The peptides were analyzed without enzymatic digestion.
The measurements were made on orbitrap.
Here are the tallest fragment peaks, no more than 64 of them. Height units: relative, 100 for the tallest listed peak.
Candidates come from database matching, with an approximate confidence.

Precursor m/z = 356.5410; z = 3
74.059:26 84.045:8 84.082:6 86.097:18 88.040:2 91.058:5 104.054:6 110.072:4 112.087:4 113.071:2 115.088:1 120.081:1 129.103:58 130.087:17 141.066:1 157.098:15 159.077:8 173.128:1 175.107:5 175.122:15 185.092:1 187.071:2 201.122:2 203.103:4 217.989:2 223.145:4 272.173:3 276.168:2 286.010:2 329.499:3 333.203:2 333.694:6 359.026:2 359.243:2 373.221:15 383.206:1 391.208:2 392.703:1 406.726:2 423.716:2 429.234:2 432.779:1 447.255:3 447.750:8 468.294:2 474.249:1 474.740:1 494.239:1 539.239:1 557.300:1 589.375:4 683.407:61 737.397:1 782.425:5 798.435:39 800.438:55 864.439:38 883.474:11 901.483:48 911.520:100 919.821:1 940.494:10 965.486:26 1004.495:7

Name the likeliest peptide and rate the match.
GVIDSHKRR (confidence 0.90)

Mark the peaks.
y(7) 911.520 | y(5) 683.407 | a(2) 129.103 | y(6) 798.435 | imm(L/I) 86.097 | y(1) 175.122 | b(2) 157.098 | y(7)-NH3++ 447.750 | y(5)-NH3++ 333.694 | imm(K-NH3) 84.082 | imm(H) 110.072 | imm(R-NH3) 112.087 | b(8)++ 447.255 | y(6)-NH3++ 391.208 | y(5)-H2O++ 333.203 | imm(D) 88.040 | b(7) 737.397

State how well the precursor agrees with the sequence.
From the calculated m/z, 356.5405, an error of +1.5 ppm follows.

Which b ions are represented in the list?
b2, b7 and b8.

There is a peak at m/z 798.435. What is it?
The peak at m/z 798.435 comes from y(6), that is, the last 6 residues (DSHKRR), charge 1+.

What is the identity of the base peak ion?
Identity of m/z 911.520: y(7) - the last 7 residues (IDSHKRR), charge 1+.